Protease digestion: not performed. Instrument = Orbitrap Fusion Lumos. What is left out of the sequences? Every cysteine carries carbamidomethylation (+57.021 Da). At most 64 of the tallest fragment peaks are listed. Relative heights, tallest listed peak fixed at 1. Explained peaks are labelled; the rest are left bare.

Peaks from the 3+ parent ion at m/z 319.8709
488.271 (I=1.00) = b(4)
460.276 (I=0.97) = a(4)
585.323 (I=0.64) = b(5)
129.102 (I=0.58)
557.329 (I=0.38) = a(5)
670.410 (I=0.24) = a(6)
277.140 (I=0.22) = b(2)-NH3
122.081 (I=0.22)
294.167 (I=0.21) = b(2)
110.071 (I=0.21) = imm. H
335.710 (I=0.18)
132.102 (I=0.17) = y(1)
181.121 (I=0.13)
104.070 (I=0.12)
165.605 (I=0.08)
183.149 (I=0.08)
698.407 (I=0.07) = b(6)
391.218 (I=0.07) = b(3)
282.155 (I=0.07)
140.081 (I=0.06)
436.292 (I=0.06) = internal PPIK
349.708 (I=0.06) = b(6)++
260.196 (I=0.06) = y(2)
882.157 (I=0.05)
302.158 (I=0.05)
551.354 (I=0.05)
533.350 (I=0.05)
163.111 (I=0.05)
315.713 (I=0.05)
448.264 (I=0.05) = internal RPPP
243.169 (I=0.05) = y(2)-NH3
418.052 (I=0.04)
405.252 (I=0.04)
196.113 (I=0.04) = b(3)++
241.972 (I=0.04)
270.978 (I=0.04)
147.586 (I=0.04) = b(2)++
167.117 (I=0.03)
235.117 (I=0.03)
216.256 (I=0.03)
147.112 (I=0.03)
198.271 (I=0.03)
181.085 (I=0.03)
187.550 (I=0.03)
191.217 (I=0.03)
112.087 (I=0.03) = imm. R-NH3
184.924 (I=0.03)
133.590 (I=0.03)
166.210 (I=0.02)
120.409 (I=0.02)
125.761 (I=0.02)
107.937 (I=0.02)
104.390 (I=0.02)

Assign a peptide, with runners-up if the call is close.
HRPPPIKL - 99%

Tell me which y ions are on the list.
y1 and y2.

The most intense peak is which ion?
For m/z 488.271, the assignment is b(4): the first 4 residues (HRPP), charge 1+.

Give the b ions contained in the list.
b2, b3, b4, b5 and b6.